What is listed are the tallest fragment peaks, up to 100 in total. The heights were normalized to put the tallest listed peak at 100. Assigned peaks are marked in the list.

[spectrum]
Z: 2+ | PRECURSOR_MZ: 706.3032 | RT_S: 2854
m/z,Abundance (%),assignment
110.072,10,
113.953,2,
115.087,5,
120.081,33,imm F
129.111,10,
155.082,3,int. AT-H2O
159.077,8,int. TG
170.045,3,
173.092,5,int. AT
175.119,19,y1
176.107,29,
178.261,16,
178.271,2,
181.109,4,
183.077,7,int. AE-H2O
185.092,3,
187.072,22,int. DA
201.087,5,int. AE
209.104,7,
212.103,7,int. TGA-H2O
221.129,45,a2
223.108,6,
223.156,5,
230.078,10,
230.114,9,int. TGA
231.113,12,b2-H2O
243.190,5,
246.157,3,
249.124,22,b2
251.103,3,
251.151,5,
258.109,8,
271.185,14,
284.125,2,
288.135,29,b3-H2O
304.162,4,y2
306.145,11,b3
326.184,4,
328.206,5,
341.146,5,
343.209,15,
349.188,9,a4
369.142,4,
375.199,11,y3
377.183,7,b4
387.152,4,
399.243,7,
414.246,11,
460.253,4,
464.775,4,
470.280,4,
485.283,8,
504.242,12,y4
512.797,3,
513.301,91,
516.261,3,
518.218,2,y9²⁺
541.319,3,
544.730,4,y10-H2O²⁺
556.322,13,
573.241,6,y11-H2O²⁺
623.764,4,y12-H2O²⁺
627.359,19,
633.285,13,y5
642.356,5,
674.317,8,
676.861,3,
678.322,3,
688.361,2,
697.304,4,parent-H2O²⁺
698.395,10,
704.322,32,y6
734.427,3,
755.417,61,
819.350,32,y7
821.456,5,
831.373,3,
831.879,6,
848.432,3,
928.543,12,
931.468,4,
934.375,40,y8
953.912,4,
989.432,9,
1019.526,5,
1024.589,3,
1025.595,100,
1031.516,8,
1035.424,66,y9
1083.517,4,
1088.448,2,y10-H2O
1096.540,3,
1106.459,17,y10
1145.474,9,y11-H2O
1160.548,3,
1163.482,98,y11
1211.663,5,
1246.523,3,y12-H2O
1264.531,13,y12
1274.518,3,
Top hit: FTGATDDAEEAER
Conf.: 99%
Other contenders: -
Mass error: +1.4 ppm
Bonds covered: 12 of 12
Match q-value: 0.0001

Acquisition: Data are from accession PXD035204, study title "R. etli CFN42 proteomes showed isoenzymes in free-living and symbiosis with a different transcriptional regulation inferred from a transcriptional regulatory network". Species sampled: Rhizobium etli CFN 42. Recorded for this sample: strain: CFN42; material: free-living cells; setting: free-living culture; time: 6 h growth; medium: minimal medium with ammonium chloride and succinate. Digestion protease: trypsin. Which instrument and fragmentation? LTQ and HCD.